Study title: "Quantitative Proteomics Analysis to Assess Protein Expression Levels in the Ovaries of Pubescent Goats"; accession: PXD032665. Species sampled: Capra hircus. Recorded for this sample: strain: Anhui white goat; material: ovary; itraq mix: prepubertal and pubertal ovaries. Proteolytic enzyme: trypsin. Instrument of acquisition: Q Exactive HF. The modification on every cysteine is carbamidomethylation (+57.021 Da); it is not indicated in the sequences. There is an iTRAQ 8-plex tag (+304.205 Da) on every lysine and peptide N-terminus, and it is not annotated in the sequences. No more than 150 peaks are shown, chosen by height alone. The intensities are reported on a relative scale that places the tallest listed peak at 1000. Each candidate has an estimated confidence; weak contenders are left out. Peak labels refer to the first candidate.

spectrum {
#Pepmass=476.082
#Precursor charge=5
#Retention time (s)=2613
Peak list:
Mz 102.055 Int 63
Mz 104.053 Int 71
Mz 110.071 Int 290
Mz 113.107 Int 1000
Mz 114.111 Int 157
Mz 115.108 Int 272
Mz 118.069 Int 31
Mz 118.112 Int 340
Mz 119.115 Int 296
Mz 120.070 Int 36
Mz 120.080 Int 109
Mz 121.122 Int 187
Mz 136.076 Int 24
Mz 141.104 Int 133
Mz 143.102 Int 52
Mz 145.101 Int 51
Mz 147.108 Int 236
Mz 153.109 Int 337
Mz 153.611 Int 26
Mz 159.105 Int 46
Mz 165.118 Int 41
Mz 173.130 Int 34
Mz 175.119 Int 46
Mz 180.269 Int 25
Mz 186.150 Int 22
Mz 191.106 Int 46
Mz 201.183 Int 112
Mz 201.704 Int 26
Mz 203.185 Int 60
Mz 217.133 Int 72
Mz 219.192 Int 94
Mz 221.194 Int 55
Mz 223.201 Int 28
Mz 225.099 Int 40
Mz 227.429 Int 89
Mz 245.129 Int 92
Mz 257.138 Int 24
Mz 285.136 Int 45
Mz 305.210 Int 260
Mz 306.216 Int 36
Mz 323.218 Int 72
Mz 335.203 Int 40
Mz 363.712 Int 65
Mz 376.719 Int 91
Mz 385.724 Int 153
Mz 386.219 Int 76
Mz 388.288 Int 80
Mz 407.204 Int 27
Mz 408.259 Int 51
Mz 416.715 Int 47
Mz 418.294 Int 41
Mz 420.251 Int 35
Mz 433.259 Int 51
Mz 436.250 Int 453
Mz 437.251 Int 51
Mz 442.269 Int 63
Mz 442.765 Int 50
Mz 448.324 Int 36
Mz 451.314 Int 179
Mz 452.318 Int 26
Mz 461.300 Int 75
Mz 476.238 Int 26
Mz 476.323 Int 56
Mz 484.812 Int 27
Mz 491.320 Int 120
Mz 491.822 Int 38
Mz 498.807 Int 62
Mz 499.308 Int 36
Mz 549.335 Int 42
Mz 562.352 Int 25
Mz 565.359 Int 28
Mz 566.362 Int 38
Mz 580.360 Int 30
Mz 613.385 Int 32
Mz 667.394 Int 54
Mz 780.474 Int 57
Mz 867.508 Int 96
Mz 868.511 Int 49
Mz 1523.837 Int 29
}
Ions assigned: reporter ion 113.107 | b1 436.250 | reporter ion 118.112 | reporter ion 119.115 | H immonium 110.071 | reporter ion 115.108 | tag ion 305.210 | reporter ion 121.122 | y1 451.314 | reporter ion 114.111 | b3(2+) 491.320 | y5 867.508 | M immonium 104.053 | E immonium 102.055 | y4 780.474 | y3 667.394 | b1 13C 437.251 | a1 408.259 | y5 13C 868.511 | b2 549.335 | b3(2+) 13C 491.822 | tag ion 13C 306.216 | b5(2+) 613.385 | y2 580.360 | y1 13C 452.318 | y2-H2O 562.352
Interpretation: MIKPFFHSLSEK
Estimated confidence: 99%
PTMs: only the fixed ones; Formula: C90[13C]21H178N25[15N]3O26S; Calculated monoisotopic mass: 2375.3803 Da; Matched intensity: 56%; Bonds covered: 9 of 11; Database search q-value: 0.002; Precursor neutral mass: 2375.374 Da; Residues the ladder does not order: P4-F5, F6-H7